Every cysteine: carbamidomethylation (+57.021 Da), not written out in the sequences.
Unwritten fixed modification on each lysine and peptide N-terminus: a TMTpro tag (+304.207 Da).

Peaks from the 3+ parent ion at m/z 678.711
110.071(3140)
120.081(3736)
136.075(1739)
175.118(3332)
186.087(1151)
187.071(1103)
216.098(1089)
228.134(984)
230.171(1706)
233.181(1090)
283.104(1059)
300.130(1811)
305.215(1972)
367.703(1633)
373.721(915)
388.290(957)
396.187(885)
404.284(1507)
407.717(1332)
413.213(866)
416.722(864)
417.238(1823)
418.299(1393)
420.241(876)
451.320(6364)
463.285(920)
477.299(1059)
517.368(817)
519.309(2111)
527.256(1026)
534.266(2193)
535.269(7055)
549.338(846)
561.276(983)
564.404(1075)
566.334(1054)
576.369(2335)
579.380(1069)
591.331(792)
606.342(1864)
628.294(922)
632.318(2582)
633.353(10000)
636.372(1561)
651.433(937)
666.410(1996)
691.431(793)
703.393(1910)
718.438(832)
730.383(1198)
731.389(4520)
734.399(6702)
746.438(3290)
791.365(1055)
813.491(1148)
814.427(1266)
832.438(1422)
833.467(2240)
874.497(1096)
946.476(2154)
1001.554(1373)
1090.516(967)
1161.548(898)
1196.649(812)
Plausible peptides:
  TAEQVVSMAFSQK, probability 99%
Modifications: only the fixed ones
Elemental formula: C77[13C]14H150N18[15N]4O27S
Monoisotopic mass: 2033.1113 Da
Bond coverage: 7 of 12
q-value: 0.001
From protein: Cytoskeleton-associated protein 5 (CKAP5, Q14008)
Observed mass: 2033.111 Da
Specificity: one end was not made by the enzyme
Stretches of unproven order: T1-A2, V6-F10
Fragment assignments:
ion	m/z
F immonium	120.081
intact tag	305.215
y1	451.320
b2	477.299
y2	579.380
b3	606.342
y3	666.410
b4	734.399
b5	833.467
b7-H2O	1001.554

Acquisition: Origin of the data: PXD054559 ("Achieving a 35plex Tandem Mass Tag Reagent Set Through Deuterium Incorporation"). This one is from Homo sapiens. The sample: material: cells. Proteins were proteolysed with trypsin. Frag. method: HCD.